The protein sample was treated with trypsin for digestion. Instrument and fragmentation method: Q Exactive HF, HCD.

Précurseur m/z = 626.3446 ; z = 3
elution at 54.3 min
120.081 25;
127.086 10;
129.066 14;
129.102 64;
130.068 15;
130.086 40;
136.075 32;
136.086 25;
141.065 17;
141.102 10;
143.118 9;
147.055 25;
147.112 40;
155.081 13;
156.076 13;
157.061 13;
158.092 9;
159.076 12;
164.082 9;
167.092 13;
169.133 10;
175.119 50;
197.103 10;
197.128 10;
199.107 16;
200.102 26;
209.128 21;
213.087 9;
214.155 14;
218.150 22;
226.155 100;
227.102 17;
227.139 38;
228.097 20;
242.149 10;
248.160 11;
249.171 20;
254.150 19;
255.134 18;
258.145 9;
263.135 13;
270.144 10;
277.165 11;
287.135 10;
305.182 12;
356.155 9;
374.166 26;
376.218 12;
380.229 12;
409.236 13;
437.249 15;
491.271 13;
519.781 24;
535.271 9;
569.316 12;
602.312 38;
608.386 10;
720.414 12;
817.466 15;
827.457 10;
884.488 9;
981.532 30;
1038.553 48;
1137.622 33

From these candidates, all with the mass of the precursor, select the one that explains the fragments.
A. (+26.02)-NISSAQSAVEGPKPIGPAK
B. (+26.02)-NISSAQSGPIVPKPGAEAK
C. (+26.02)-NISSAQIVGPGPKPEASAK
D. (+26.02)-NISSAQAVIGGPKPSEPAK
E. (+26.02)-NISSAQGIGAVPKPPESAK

Answer: C
The number of matched b and y ions is 4 for A, 4 for B, 15 for C, 4 for D and 5 for E.

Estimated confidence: 90%
Assigned peaks:
129.102 y_1-H2O
130.086 y_1-NH3
141.065 b_1
147.112 y_1
218.150 y_2
226.155 a_2
254.150 b_2
287.135 int SAQ
305.182 y_3
374.166 int SSAQ
376.218 y_4
380.229 int PGPK
491.271 y_10 2+
519.781 y_11 2+
569.316 y_12 2+
602.312 y_6
827.457 y_8
884.488 y_9
981.532 y_10
1038.553 y_11
1137.622 y_12